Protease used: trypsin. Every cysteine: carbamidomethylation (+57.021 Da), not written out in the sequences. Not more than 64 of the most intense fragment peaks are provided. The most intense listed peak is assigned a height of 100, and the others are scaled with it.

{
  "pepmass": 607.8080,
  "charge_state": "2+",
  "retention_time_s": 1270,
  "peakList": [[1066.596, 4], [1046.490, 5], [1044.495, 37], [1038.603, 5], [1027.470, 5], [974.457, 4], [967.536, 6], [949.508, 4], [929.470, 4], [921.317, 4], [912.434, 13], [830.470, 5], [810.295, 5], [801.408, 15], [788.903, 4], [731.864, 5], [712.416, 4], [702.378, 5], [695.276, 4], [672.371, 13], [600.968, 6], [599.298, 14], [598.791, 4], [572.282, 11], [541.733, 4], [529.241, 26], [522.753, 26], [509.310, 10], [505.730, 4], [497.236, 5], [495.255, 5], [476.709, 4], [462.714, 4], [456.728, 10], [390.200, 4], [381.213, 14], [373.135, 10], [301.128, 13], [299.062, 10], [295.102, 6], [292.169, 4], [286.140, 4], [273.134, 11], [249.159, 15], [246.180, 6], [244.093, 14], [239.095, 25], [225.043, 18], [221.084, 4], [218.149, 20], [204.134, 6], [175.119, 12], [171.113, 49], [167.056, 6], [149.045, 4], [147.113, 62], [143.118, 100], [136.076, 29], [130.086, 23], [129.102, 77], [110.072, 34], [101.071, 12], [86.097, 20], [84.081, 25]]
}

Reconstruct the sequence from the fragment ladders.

Precursor m/z 607.8080, charge 2+, neutral mass 1213.601 Da.

y ions, from the C-terminus, starting at water plus a proton (19.018):
y1 147.113: +128.095 = K
y2 218.149: +71.036 = A
y3 381.213: +163.064 = Y
y4 509.310: +128.097 = K
y5 672.371: +163.061 = Y
y6 801.408: +129.037 = E
y7 929.470: +128.062 = Q
y8 1044.495: +115.025 = D
MH+ - last y ion: 170.11 = possibly A + V, or G + L/I

b series read N-terminus first; origin at a proton (1.007):
b2 171.113: +170.106 = possibly A + V, or G + L/I
b3 286.140: +115.027 = D

So far the sequence reads [170.106]DQEYKYAK, with masses in place of the unread parts.

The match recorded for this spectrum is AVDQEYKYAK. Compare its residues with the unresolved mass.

170.106 Da is AV, whose residues add up to 170.106.
Calculated mass 1213.598 Da; observed 1213.601 Da.

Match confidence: 99%
Fragment annotation: 147.113: y1 | 218.149: y2 | 381.213: y3 | 509.310: y4 | 672.371: y5 | 801.408: y6 | 929.470: y7 | 1044.495: y8 | 522.753: y8++ | 572.282: y9++ | 171.113: b2 | 286.140: b3 | 129.102: y1-H2O | 130.086: y1-NH3 | 456.728: y7-NH3++ | 1027.470: y8-NH3 | 143.118: a2 | 599.298: prec-NH3++ | 244.093: internal-DQ | 373.135: internal-DQE | 84.081: imm. K-NH3 | 101.071: imm. Q | 136.076: imm. Y